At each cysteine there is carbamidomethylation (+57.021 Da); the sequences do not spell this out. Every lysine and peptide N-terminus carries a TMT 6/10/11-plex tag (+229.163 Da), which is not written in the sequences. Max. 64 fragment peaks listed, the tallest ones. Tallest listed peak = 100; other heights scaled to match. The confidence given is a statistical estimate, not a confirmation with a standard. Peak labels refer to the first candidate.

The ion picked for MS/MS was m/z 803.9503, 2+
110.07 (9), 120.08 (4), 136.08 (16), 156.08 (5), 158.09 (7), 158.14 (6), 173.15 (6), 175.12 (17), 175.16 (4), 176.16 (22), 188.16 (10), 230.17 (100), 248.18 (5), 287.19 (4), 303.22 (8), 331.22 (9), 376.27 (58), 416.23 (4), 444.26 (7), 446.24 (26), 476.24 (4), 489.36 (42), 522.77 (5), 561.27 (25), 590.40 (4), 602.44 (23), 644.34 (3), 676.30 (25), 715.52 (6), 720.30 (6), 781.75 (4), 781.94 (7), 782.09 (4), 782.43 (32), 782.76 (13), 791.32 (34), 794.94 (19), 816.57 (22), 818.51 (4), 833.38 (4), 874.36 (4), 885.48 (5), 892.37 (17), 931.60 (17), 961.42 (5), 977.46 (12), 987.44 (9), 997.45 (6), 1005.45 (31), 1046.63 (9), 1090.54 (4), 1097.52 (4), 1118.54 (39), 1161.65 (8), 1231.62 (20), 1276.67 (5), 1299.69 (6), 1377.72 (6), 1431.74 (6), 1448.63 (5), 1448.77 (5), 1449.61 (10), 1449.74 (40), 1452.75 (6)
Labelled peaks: {"230.17": "intact tag", "303.22": "a1", "331.22": "b1", "376.27": "y1", "446.24": "b2", "489.36": "y2", "561.27": "b3", "602.44": "y3", "676.30": "b4", "715.52": "y4", "791.32": "b5", "794.94": "p-H2O 2+", "816.57": "y5", "874.36": "b6-H2O", "892.37": "b6", "931.60": "y6", "977.46": "a7", "987.44": "b7-H2O", "1005.45": "b7", "1046.63": "y7", "1090.54": "a8", "1118.54": "b8", "1161.65": "y8", "1231.62": "b9", "1276.67": "y9"}
Putative IDs:
* TDDDDTLILK, firm, 99%
Chemical formula: C64[13C]8H121N13[15N]2O25
Error: -0.4 ppm
Matched intensity: 64%
Protein: Uncharacterized protein (NEMVEDRAFT_v1g206654, A7S4F2)
Residues: 84-93
Organism: Nematostella vectensis

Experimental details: Sample origin: Nematostella vectensis. The sample: material: decellularized mesoglea (extracellular matrix). enzyme=trypsin. The mass spectrometer used for acquisition was Q Exactive.